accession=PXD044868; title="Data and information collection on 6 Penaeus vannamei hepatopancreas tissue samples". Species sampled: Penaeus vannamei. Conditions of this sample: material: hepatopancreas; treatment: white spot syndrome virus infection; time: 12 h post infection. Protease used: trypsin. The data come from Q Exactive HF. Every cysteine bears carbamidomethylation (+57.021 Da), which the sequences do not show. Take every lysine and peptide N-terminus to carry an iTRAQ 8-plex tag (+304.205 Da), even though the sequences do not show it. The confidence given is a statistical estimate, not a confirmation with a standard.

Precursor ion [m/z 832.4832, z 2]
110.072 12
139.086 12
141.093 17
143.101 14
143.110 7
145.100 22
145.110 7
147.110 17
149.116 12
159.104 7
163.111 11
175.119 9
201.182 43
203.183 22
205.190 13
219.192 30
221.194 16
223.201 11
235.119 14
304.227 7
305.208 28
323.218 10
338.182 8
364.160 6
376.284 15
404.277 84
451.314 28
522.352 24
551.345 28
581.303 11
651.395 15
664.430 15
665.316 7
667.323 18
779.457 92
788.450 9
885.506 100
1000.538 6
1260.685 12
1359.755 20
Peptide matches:
* VFLDPHEAK, probability 99%
PTMs: only the fixed ones; Formula: C63[13C]14H122N18[15N]2O20; Monoisotopic mass: 1662.9555 Da; Cleavages seen: 8 of 8; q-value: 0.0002; Precursor neutral mass: 1662.952 Da; Order taken from the database: none
Interpreted peaks:
m/z 885.51: y5
m/z 779.46: b4
m/z 404.28: b1
m/z 451.31: y1
m/z 551.35: b2
m/z 522.35: y2
m/z 376.28: a1
m/z 651.40: y3
m/z 664.43: b3
m/z 235.12: PH internal
m/z 1260.69: y8
m/z 110.07: H immonium
m/z 788.45: y4
m/z 1000.54: y6
m/z 364.16: PHE internal